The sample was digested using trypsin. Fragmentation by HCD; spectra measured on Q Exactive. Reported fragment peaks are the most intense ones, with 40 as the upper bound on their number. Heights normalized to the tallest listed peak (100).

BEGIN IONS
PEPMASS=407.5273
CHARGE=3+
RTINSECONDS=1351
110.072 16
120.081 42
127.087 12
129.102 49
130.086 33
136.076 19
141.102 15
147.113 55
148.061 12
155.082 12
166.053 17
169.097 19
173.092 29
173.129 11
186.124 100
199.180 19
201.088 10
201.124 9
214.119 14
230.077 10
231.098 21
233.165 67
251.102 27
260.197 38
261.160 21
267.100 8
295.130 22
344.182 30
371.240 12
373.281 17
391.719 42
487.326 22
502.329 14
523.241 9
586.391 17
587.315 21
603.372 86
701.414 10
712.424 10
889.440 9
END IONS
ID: AEMSEHLFEK, 90%
Modified residues: none
Chemical formula: C53H81N13O18S
Monoisotopic mass: 1219.5543 Da
Share of listed intensity explained: 24%
Cleavages seen: 3 of 9
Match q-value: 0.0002
Assigned peaks: 110.07 -> imm. H; 120.08 -> imm. F; 129.10 -> y1-H2O; 130.09 -> y1-NH3; 147.11 -> y1; 173.09 -> a2; 201.09 -> b2; 889.44 -> y7